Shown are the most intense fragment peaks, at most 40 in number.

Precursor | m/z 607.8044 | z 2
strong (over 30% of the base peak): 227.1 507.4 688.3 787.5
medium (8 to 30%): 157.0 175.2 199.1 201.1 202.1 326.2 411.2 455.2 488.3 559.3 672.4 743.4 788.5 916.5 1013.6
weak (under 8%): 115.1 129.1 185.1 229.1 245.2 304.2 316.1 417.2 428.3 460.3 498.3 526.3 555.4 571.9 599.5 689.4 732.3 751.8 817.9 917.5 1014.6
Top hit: SNPEVEAALER
Reliability: 0.99
PTMs: none
Formula: C50H83N15O20
Matched intensity: 68%
Order not shown by the fragments: S1-N2
Annotated peaks:
m/z 507.4: y9^2
m/z 787.5: y7
m/z 688.3: y6
m/z 559.3: y5
m/z 1013.6: y9
m/z 202.1: b2
m/z 916.5: y8
m/z 488.3: y4
m/z 157.0: y1-H2O
m/z 175.2: y1
m/z 788.5: y7 iso1
m/z 411.2: b4-NH3
m/z 498.3: y9-H2O^2
m/z 185.1: b2-NH3
m/z 689.4: y6 iso1
m/z 417.2: y3
m/z 304.2: y2
m/z 1014.6: y9 iso1
m/z 555.4: y10-H2O^2
m/z 428.3: b4
m/z 917.5: y8 iso1

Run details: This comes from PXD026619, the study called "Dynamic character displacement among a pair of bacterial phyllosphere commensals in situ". Organisms in this study: Rhizobium sp. Leaf68 and Sphingomonas sp. Leaf257. Digestion was done with trypsin. The instrument in this experiment was Orbitrap Fusion; ions were fragmented by HCD. MS2 resolution: low (0.5 m/z tolerance).